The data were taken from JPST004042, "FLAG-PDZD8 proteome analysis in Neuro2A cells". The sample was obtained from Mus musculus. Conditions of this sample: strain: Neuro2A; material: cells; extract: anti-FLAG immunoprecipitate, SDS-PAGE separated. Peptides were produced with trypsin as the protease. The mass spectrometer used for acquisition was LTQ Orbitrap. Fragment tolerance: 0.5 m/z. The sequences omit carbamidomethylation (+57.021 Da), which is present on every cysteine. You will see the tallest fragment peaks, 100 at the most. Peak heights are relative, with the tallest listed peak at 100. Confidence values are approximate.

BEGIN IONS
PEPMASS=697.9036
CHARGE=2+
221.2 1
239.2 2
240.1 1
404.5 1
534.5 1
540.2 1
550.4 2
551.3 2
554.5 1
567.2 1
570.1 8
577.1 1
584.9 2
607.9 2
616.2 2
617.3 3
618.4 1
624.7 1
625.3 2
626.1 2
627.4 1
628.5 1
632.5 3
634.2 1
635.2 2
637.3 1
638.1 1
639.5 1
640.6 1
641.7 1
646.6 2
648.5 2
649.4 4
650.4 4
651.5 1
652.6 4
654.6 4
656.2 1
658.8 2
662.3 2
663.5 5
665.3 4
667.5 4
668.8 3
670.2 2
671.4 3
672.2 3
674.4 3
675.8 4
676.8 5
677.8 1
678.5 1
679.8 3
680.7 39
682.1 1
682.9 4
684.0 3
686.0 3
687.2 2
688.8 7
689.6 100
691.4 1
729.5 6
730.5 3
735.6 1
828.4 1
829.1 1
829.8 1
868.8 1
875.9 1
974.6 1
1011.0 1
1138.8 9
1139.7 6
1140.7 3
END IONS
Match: QKPNVVPVEKEK (prob. 0.99)
PTMs: none; Chemical formula: C62H107N17O19; Calculated mass: 1393.7929 Da; Precursor mass error: -0.2 ppm; Bond coverage: 3 of 11; Protein match: Tyrosine-protein kinase JAK1 (Jak1, P52332); Protein positions: 326-337; Taxon: Mus musculus; Precursor neutral mass: 1393.793 Da
Peak annotations: b5-NH3 (550.4), y5 (632.5), b6-H2O (648.5), b6-NH3 (649.4), y6 (729.5), y6 isotope (730.5), y10 (1138.8), y10 isotope (1139.7)